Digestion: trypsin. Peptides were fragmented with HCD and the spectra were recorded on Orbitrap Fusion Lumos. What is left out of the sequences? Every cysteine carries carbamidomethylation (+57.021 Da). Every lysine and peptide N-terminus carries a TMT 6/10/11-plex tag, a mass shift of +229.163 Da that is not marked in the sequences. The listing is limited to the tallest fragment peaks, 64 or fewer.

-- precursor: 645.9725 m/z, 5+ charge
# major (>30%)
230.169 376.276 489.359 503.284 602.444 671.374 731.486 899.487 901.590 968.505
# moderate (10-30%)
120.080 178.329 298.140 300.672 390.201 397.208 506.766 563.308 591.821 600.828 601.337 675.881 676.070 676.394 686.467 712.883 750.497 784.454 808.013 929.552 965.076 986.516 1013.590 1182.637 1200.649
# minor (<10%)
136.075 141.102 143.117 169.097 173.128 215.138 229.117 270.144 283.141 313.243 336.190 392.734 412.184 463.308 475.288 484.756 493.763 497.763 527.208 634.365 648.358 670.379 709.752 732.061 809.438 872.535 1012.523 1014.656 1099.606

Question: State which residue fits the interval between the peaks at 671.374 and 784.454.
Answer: Gap 113.080: leucine or isoleucine (L/I), residue mass 113.084.

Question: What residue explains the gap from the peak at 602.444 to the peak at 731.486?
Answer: With a residue mass of 129.043, glutamate (E) matches the gap of 129.042.

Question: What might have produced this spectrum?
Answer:
1) CIPALDSLTPANEDQKIGIEIIK: 99%

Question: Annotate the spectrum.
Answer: 141.102: PA-CO internal, 169.097: PA internal, 215.138: LT internal, 229.117: LD internal, 230.169: intact tag, 270.144: TPA internal, 283.141: PAN internal, 376.276: y1, 390.201: b1, 397.208: PALD internal, 412.184: PANE internal, 475.288: a2, 489.359: y2, 503.284: b2, 527.208: PANED internal, 602.444: y3, 671.374: b4, 676.070: y14+++, 686.467: y8++, 709.752: y15+++, 731.486: y4, 750.497: y9++, 784.454: b5, 808.013: y10++, 872.535: y11++, 899.487: b6, 901.590: y6, 929.552: y12++, 965.076: y13++, 968.505: b7-H2O, 986.516: b7, 1099.606: b8, 1182.637: b9-H2O, 1200.649: b9

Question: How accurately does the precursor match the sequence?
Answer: The deviation from the calculated m/z of 645.9733 is -1.2 ppm.

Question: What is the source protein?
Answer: 60 kDa heat shock protein, mitochondrial (HSPD1, P10809), residues 447 to 469.